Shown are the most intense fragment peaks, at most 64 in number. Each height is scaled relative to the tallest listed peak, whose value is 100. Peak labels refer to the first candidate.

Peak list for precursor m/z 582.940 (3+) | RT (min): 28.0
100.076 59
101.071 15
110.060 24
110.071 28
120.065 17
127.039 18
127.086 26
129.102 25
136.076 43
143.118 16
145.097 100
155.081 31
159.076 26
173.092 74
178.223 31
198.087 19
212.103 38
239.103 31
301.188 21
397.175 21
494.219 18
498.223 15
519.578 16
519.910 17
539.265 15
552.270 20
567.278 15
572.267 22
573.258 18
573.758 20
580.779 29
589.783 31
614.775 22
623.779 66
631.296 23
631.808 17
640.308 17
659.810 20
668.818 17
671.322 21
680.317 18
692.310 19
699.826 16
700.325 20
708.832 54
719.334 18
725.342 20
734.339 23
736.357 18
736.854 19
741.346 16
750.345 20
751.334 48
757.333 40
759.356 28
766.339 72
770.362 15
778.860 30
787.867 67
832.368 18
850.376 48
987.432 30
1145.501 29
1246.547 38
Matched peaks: 145.097 a2+; 173.092 b2+; 787.867 y17++; 623.779 y13++; 708.832 y15++; 850.376 y9+; 136.076 imm Y; 212.103 b3-H2O+; 1246.547 y13+; 239.103 y2+; 155.081 b2-H2O+; 778.860 y17-H2O++; 987.432 y10+; 1145.501 y12+; 110.071 imm H; 759.356 y16++; 159.076 int TG; 614.775 y13-H2O++; 671.322 y14-H2O++; 397.175 y4+; 700.325 y15-H2O++ isotope; 750.345 y16-H2O++; 573.758 y12++ isotope; 692.310 y7+; 573.258 y12++; 494.219 y10++; 832.368 y9-H2O+; 680.317 y14++; 699.826 y15-H2O++; 498.223 y5+
Peptide call: ATGTGITGTHGTGHTTGYG
Probability: 99%
Bond coverage: 12 of 18
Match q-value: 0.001
Protein's organism: Hordeum vulgare
Neutral mass: 1745.798 Da
Order taken from the database: A1-T2, G8-T9, G11-T12, G13-H14, T16-G17, Y18-G19

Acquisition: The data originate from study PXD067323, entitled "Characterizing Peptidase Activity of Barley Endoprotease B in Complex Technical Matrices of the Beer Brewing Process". Organisms in this study: Hordeum vulgare subsp. vulgare and Komagataella phaffii. Digestion enzyme: none used. Instrument: Orbitrap Fusion Lumos, HCD.